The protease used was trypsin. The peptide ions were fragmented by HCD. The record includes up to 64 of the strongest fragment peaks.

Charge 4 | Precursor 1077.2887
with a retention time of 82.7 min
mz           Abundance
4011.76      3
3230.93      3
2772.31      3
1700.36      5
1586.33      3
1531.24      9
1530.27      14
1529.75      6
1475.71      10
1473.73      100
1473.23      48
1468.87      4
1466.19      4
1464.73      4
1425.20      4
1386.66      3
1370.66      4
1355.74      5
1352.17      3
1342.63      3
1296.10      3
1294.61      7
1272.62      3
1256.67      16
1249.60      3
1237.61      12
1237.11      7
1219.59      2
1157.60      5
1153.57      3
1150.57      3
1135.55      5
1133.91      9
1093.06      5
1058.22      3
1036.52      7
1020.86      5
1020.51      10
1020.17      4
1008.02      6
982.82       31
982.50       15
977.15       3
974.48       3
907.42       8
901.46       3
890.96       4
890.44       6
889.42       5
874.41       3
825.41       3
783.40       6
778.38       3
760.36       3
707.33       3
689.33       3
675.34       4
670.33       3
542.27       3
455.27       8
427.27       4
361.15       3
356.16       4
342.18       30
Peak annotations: 1008.02 (y17^2+); 1036.52 (y18^2+); 1093.06 (y19^2+); 1237.11 (y21^2+); 1294.61 (y22^2+); 1473.23 (y25^2+); 982.50 (y25^3+); 1529.75 (y26^2+); 1020.17 (y26^3+); 1586.33 (y27^2+); 1700.36 (y29^2+); 1133.91 (y29^3+); 707.33 (b8); 778.38 (b9); 907.42 (b10); 1342.63 (y23-NH3^2+); 1464.73 (y25-NH3^2+); 689.33 (b8-H2O); 760.36 (b9-H2O); 889.42 (b10-H2O); 342.18 (int PMI); 455.27 (int PMII); 982.82 (y25^3+ isotope); 1237.61 (y21^2+ isotope); 1473.73 (y25^2+ isotope)
Peptide call: LGYSASGAAEPMIIPFLDC[+57.0215]QIGHVTLSEGYERPELTLDR
Confidence in the match: 0.90
Bonds covered: 11 of 38 | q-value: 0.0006 | Residues whose order the peaks leave open: L1-A8, P11-M12, P15-L17, C19-Q20, H23-R39